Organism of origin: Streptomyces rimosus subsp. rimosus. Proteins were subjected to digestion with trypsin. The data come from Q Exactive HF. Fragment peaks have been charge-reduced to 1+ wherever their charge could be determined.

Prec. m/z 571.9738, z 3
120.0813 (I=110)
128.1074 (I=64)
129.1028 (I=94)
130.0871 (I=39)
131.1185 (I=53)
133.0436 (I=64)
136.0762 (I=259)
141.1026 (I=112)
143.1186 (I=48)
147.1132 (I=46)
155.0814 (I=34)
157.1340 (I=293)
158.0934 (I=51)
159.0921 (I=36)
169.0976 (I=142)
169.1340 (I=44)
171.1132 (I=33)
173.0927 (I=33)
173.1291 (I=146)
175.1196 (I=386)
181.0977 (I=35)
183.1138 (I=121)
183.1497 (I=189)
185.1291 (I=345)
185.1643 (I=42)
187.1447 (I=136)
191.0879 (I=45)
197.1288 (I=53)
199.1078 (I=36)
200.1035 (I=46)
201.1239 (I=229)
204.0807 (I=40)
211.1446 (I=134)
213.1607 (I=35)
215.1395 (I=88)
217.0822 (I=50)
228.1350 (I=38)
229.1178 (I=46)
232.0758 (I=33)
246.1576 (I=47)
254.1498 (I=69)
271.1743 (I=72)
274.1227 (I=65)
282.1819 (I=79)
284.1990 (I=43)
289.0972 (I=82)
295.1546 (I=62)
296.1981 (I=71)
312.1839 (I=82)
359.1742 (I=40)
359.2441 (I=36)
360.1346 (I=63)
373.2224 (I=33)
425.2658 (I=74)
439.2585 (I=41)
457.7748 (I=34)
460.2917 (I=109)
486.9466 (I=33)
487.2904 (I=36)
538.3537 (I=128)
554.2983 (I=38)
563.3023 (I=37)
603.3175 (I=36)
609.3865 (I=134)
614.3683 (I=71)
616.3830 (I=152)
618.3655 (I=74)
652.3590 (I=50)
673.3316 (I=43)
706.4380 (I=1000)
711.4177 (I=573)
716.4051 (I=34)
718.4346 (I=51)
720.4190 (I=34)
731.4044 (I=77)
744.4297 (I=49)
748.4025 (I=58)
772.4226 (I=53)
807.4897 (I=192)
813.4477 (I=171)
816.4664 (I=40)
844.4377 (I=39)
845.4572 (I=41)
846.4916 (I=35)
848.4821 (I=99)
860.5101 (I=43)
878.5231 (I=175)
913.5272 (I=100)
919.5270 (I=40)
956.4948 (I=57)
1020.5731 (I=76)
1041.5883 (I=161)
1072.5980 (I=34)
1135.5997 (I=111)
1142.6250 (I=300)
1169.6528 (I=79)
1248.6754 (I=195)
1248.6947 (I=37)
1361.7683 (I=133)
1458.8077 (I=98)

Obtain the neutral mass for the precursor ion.
Using (m/z − 1.00728) × 3, the mass is 1712.900 Da.

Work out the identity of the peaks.
175.1196	y1 +R
312.1839	y2 +H
425.2658	y3 +L
538.3537	y4 +L
609.3865	y5 +A
706.4380	y6 +P
807.4897	y7 +T
878.5231	y8 +A
1041.5883	y9 +Y
1169.6528	y11 +GA
201.1239	b2 +VT
673.3316	b7
158.0934	y1-NH3
295.1546	y2-NH3
860.5101	y8-H2O
748.4025	y14-H2O²⁺
183.1138	b2-H2O
296.1981	b3-H2O
173.1291	a2
200.1035	int AGA
282.1819	int PAL
289.0972	int C(+57.02)AG
360.1346	int C(+57.02)AGA
133.0436	imm(C(cam))
136.0762	imm(Y)

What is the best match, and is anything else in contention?
VTLC(+57.02)AGAYATPALLHR
Match probability: 0.99

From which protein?
Oxygen-dependent choline dehydrogenase (betA3, A0ABY3ZDF7), residues 250 to 265.

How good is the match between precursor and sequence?
Error in ppm: -2.1 (calculated m/z 571.9750).

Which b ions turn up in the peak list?
b2 and b7.